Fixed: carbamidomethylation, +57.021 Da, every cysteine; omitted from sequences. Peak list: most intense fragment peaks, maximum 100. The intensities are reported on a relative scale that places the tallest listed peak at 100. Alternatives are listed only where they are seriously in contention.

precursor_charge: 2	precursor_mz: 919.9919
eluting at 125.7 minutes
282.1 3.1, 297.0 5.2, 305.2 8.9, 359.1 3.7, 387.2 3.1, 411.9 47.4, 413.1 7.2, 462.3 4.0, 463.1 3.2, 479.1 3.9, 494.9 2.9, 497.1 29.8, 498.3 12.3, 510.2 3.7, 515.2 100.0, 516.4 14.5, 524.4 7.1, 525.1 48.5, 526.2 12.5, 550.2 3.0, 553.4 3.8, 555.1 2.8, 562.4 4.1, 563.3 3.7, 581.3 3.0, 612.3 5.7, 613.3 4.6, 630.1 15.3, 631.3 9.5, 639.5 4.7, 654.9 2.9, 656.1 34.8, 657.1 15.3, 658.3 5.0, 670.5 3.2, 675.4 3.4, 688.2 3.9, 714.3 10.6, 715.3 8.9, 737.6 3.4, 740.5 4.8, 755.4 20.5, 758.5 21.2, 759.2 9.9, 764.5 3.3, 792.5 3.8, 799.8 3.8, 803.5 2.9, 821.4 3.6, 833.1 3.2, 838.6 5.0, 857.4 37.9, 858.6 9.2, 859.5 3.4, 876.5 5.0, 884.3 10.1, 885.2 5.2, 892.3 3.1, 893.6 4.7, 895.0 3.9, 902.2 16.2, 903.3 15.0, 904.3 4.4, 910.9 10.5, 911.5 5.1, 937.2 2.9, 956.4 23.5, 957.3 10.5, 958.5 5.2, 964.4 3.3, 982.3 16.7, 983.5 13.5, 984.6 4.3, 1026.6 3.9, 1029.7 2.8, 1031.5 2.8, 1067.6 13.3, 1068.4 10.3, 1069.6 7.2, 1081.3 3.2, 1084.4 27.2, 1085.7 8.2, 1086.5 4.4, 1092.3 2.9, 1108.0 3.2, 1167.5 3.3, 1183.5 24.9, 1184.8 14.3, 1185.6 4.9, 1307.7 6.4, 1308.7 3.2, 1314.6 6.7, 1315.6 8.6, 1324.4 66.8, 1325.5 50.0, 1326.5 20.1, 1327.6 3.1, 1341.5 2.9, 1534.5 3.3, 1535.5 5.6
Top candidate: [Gln->pyro-Glu]-QGQDLMVQVVKDPLGTK (0.99)
Formula: C80H135N21O26S | Bond coverage: 11 of 16 | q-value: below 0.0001
Matched peaks: b3 at 297.0 | y3 at 305.2 | b4 at 411.9 | b4 iso1 at 413.1 | y5-H2O or a5 at 497.1 | y5 at 515.2 | y5 iso1 at 516.4 | b5 at 525.1 | b5 iso1 at 526.2 | y6 at 630.1 | b6 at 656.1 | b6 iso1 at 657.1 | y13^2+ at 714.3 | y7 at 758.5 | y8 at 857.4 | y8 iso1 at 858.6 | parent-H2O^2+ at 910.9 | y9 at 956.4 | y9 iso1 at 957.3 | b9-H2O at 964.4 | b9 at 982.3 | b10 at 1081.3 | y10 at 1084.4 | y11 at 1183.5 | y12 at 1314.6 | b12 at 1324.4 | b12 iso1 at 1325.5

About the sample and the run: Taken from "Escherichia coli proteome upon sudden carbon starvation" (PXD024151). Derived from Escherichia coli. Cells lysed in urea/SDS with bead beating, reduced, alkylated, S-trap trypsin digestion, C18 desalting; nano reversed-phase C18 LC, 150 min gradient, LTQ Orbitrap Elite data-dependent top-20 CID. The sample: material: cells. The proteins were cleaved with trypsin. Spectra were recorded on LTQ Orbitrap Elite using CID fragmentation. Fragments were measured at unit resolution, so match them within 0.5 m/z.